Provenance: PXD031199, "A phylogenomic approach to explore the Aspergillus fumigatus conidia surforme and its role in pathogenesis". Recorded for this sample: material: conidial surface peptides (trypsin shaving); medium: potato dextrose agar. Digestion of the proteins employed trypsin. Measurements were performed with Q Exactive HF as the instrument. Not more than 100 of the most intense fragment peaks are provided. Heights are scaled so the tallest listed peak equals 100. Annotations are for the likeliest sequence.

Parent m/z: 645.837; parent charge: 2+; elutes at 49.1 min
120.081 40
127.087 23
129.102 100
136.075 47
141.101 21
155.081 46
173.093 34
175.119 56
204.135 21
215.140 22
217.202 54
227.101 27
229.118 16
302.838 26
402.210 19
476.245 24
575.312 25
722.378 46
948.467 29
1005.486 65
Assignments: 175.119 is y1 | 476.245 is y4 | 575.312 is y5 | 722.378 is y6 | 948.467 is y8 | 1005.486 is y9 | 173.093 is b2 | 155.081 is b2-H2O | 215.140 is internal TL | 227.101 is internal PE | 120.081 is immonium F
Peptide: ATLGPEFVTEAR
Match confidence: 0.99
Modified residues: none
Formula: C57H91N15O19
Share of listed intensity explained: 56%
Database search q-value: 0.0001
Order taken from the database: A1-T2, P5-E6, T9-A11